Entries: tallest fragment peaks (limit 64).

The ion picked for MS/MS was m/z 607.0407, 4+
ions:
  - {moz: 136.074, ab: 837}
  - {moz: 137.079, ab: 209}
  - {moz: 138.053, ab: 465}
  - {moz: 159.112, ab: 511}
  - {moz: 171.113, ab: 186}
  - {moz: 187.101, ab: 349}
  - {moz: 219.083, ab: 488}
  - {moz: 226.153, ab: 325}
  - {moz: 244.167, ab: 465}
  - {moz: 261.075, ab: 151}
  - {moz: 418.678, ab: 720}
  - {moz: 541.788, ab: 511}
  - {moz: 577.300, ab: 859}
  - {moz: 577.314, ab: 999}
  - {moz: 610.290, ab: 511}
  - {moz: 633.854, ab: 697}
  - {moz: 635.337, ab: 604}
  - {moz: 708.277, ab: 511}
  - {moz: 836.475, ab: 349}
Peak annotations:
m/z 836.475: y8
m/z 541.788: y10++ +M(+15.99)V
m/z 577.314: y11++ +A
m/z 633.854: y12++ +L
m/z 159.112: a2
m/z 171.113: internal-AV
m/z 136.074: immonium Y
Candidates:
1. SVDNYQEC(+57.02)YLAM(+15.99)VPSHAVVAR	about even
Neutral mass: 2424.134 Da

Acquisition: Proteolytic enzyme: trypsin.